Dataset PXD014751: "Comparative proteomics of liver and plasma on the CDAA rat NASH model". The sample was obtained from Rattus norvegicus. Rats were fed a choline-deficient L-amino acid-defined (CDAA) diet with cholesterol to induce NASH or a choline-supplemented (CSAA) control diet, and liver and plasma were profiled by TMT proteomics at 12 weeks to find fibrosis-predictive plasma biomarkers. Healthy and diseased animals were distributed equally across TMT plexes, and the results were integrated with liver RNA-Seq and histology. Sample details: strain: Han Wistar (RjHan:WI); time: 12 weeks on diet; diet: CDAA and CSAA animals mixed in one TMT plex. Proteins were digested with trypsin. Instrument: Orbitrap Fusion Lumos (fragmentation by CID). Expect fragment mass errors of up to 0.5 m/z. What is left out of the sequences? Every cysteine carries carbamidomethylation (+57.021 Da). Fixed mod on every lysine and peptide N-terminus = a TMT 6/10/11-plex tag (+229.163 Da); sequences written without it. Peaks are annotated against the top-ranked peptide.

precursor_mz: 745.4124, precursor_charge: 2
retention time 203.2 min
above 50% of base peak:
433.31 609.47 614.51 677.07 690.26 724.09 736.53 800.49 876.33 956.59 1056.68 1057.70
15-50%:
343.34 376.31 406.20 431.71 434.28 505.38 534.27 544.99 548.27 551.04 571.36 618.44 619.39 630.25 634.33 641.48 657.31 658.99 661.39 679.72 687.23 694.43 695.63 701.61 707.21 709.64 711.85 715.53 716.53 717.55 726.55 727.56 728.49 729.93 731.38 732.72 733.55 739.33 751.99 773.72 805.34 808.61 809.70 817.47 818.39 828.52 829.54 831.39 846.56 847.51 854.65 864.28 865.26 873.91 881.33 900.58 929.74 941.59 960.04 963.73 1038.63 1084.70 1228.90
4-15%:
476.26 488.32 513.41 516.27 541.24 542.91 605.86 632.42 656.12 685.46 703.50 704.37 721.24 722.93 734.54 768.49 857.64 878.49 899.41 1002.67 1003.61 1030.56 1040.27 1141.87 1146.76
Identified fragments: 406.20 y4, 534.27 y5, 690.26 y7, 876.33 y9, 343.34 b1, 614.51 b4, 701.61 b5, 800.49 b6, 857.64 b7, 956.59 b8, 1084.70 b9, 736.53 precursor-H2O++
Proposed peptide: LTAVSVGVQGSGW
How sure: 0.99
Calculated monoisotopic mass: 1488.8139 Da | Precursor mass error: -2.5 ppm | Backbone bonds with an ion: 7 of 12 | Source protein: Superoxide dismutase [Mn], mitochondrial (Sod2, P07895) | Species: Rattus norvegicus | Measured neutral mass: 1488.810 Da | Residues the ladder does not order: T2-V4, G10-W13